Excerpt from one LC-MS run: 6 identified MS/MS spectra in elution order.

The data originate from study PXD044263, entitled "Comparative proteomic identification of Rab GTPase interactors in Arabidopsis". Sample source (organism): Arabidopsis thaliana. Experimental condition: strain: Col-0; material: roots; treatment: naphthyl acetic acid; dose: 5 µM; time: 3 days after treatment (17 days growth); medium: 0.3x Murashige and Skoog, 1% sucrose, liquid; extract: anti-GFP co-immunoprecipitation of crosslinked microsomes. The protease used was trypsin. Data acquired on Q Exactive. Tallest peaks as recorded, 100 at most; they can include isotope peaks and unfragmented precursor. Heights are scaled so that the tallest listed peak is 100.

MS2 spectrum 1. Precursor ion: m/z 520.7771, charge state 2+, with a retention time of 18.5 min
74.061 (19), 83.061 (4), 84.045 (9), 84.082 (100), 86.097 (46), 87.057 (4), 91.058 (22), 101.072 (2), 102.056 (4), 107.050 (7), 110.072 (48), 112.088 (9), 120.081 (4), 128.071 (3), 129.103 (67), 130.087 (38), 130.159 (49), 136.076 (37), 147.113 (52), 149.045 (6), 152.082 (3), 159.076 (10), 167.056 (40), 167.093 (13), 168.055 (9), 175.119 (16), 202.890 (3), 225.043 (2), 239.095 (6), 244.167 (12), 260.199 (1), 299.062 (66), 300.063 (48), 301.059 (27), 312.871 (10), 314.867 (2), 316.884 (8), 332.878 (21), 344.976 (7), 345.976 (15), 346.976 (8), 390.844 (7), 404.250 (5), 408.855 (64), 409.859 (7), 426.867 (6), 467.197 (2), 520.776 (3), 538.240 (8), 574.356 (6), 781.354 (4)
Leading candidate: TGGNHAVSGLK
ID confidence: confident
Error: -1.4 ppm
Observed mass: 1039.540 Da
Fragment annotation:
a1: 74.061
K-NH3 immonium: 84.082
L/I immonium: 86.097
N immonium: 87.057
H immonium: 110.072
y1-H2O: 129.103
y1-NH3: 130.087
y1: 147.113
b2: 159.076
y2: 260.199
y4: 404.250
b5: 467.197
precursor 2+: 520.776
b6: 538.240
y6: 574.356
b9: 781.354

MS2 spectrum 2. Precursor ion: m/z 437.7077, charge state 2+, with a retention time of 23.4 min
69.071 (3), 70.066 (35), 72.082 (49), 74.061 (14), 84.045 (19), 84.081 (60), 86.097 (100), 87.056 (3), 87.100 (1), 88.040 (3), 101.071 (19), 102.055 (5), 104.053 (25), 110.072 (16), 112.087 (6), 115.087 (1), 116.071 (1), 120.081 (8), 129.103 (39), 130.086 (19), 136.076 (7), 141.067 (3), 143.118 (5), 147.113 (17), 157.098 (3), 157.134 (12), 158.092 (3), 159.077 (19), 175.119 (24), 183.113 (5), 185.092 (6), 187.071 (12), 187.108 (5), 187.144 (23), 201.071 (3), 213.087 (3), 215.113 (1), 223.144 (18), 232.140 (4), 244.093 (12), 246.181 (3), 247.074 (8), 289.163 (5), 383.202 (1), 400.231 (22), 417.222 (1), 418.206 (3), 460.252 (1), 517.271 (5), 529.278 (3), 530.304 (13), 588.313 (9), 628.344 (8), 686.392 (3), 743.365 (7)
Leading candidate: MDVEPQR
ID confidence: confident
Error: -0.7 ppm
Observed mass: 873.401 Da
Fragment annotation:
P immonium: 70.066
V immonium: 72.082
E-H2O immonium: 84.045
D immonium: 88.040
Q immonium: 101.071
E immonium: 102.055
M immonium: 104.053
R-NH3 immonium: 112.087
y1-NH3: 158.092
y1: 175.119
b2: 247.074
y3-NH3: 383.202
y3: 400.231
y4: 529.278
y5: 628.344
y6: 743.365

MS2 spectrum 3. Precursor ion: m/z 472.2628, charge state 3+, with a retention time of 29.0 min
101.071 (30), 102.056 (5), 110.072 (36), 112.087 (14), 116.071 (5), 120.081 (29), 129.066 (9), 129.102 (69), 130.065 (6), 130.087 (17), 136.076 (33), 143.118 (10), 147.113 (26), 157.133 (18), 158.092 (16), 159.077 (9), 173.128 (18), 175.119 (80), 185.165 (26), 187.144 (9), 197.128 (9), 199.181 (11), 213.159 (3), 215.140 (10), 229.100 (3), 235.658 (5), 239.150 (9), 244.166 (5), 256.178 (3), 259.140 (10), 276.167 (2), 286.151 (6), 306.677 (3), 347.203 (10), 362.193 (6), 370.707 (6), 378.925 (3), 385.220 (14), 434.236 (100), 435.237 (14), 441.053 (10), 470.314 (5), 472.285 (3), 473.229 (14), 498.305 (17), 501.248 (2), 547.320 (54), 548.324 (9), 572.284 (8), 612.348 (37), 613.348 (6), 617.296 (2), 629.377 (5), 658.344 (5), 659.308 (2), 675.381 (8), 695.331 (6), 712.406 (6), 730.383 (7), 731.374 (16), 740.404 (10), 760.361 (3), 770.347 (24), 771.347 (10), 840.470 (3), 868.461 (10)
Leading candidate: VRELNQQISATR
ID confidence: confident
Error: -1.6 ppm
Observed mass: 1413.767 Da
Fragment annotation:
Q immonium: 101.071
E immonium: 102.056
R-NH3 immonium: 112.087
b2-NH3 2+: 120.081
y1-NH3: 158.092
int(SA): 159.077
y1: 175.119
b2-NH3: 239.150
b2: 256.178
y2-NH3: 259.140
y2: 276.167
int(RE): 286.151
b5 2+: 306.677
y3: 347.203
b6-NH3 2+: 362.193
b6 2+: 370.707
b3: 385.220
y4: 434.236
y4 isotope: 435.237
b4: 498.305
y5: 547.320
y5 isotope: 548.324
b5: 612.348
b5 isotope: 613.348
y6: 675.381
a6: 712.406
b6: 740.404
a7: 840.470
b7: 868.461

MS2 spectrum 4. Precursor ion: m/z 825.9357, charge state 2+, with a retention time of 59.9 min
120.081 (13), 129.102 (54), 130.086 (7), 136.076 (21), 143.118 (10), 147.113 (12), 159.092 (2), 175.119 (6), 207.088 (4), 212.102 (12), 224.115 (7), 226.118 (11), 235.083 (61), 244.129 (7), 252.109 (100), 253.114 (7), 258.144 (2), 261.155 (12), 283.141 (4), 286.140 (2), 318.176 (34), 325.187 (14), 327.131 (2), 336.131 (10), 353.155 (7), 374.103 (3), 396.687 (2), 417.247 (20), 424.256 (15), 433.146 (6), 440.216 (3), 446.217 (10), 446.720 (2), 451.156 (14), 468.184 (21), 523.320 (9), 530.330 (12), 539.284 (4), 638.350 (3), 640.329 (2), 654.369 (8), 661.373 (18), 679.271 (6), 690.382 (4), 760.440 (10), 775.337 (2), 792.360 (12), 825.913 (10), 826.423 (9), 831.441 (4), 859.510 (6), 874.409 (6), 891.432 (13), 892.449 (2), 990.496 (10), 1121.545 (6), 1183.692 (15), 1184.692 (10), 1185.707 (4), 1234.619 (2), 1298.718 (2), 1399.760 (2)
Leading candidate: NHTDPNIVVMLVGNK
ID confidence: confident
Error: +0.6 ppm
Observed mass: 1649.857 Da
Fragment annotation:
y1-H2O: 129.102
y1-NH3: 130.086
y1: 147.113
int(PN): 212.102
a2: 224.115
b2-NH3: 235.083
y2-NH3: 244.129
b2: 252.109
b2 isotope: 253.114
y2: 261.155
y3: 318.176
int(PNI): 325.187
int(DPN): 327.131
b3-NH3: 336.131
b3: 353.155
b7 2+: 396.687
y4: 417.247
int(PNIV): 424.256
int(DPNI): 440.216
b8 2+: 446.217
b8 2+ isotope: 446.720
b4-NH3: 451.156
b4: 468.184
int(PNIVV): 523.320
y5: 530.330
int(PNIVVM): 654.369
y6: 661.373
b6: 679.271
y7: 760.440
b7-NH3: 775.337
b7: 792.360
y8: 859.510
b8-NH3: 874.409
b8: 891.432
b9: 990.496
b10: 1121.545
y11: 1183.692
y11 isotope: 1184.692
b11: 1234.619
y12: 1298.718
y13: 1399.760

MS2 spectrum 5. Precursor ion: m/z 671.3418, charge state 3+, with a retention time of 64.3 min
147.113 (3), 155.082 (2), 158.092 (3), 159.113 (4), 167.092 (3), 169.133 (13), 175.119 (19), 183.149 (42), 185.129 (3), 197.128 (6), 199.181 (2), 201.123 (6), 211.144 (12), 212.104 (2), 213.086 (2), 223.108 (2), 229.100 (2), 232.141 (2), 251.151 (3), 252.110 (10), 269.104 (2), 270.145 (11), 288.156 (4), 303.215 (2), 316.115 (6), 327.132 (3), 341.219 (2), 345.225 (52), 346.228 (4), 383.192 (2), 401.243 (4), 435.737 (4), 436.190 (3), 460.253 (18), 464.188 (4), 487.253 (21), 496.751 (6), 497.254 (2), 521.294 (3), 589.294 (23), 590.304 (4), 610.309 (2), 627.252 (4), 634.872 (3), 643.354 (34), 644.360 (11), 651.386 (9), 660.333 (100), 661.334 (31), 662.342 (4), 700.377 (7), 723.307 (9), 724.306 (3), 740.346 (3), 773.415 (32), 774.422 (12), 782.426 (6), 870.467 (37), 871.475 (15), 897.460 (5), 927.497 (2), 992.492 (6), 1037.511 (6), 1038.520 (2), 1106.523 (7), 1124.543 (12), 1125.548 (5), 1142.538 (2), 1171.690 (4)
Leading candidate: SSLLLHMDGTSPIAEDIGR
ID confidence: confident
Error: -0.4 ppm
Observed mass: 2011.004 Da
Fragment annotation:
y1-NH3: 158.092
y1: 175.119
int(PI-CO): 183.149
int(IA): 185.129
int(SL): 201.123
int(PI): 211.144
y2: 232.141
int(LH): 251.151
int(HM): 269.104
b3-H2O: 270.145
b3: 288.156
int(AED): 316.115
y3: 345.225
y3 isotope: 346.228
b4: 401.243
y8 2+: 435.737
y4: 460.253
y5: 589.294
b6: 651.386
y6: 660.333
y6 isotope: 661.334
y6 2nd isotope: 662.342
y7: 773.415
y7 isotope: 774.422
b7: 782.426
y8: 870.467
y8 isotope: 871.475
b8: 897.460
b10-H2O: 1037.511
b10-H2O isotope: 1038.520
b11-H2O: 1124.543
b11-H2O isotope: 1125.548

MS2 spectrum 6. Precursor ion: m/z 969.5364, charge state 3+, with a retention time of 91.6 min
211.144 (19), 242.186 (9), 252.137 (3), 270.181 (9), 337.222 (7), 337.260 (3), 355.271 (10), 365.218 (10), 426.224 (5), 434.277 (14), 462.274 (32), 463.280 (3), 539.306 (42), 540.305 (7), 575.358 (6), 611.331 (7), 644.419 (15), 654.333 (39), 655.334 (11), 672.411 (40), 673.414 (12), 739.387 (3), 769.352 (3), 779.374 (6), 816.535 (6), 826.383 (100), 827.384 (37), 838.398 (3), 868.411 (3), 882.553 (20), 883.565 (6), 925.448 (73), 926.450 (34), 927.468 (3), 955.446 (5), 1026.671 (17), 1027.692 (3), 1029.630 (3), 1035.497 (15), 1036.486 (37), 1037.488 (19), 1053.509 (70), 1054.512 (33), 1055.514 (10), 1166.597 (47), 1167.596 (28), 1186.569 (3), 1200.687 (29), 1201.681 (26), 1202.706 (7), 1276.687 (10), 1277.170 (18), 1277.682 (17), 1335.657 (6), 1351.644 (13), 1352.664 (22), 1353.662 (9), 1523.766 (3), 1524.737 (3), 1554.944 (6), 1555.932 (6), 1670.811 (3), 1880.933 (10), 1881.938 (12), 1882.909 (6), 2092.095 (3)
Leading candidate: LKLPPGPIPIPIFGNWLQVGDDLNHR
ID confidence: confident
Error: -3.2 ppm
Observed mass: 2905.587 Da
Fragment annotation:
int(LP): 211.144
b2: 242.186
int(PPG): 252.137
b3-H2O: 337.260
b3: 355.271
int(LPPG): 365.218
y3: 426.224
int(PPGPI): 462.274
int(PPGPI) isotope: 463.280
y4: 539.306
y4 isotope: 540.305
int(PGPIPI): 575.358
y5: 654.333
y5 isotope: 655.334
y6: 769.352
b8: 816.535
y7: 826.383
y7 isotope: 827.384
y8: 925.448
y8 isotope: 926.450
b10: 1026.671
y9-H2O: 1035.497
y9-NH3: 1036.486
y9-NH3 isotope: 1037.488
y9: 1053.509
y9 isotope: 1054.512
y9 2nd isotope: 1055.514
y10: 1166.597
y10 isotope: 1167.596
y23 2+: 1276.687
y11-NH3: 1335.657
y11: 1352.664
y11 isotope: 1353.662
b15: 1554.944
y14: 1670.811
y16: 1880.933
y16 isotope: 1881.938